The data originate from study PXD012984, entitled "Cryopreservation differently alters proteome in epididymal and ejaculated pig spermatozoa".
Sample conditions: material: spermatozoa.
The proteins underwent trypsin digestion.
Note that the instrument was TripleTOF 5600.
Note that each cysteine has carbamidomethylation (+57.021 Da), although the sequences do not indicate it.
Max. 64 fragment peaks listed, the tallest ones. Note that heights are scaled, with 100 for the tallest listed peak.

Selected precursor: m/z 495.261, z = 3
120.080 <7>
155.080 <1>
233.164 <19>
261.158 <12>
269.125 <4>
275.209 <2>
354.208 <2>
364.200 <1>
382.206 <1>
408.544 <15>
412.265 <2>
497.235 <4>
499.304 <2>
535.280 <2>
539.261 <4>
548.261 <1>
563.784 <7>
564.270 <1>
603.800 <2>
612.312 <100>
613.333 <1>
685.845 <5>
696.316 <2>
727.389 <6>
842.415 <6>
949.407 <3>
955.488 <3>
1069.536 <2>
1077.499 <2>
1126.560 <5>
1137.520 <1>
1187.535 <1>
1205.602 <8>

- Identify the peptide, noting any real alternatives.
  1. IFPGNLDNNSHKK [99%]

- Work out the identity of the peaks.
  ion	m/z
y2	275.209
y3	412.265
y4	499.304
y5	613.333
y6	727.389
y6^2	364.200
y7	842.415
y8	955.488
y9	1069.536
y9^2	535.280
y10	1126.560
y10^2	563.784
y11^2	612.312
y11^3	408.544
y12^2	685.845
b2	261.158
y11-H2O	1205.602
y11-NH3^2	603.800
a2	233.164
internal PG	155.080
internal PGN	269.125
internal PGNL	382.206
internal PGNLD	497.235
Imm-F	120.080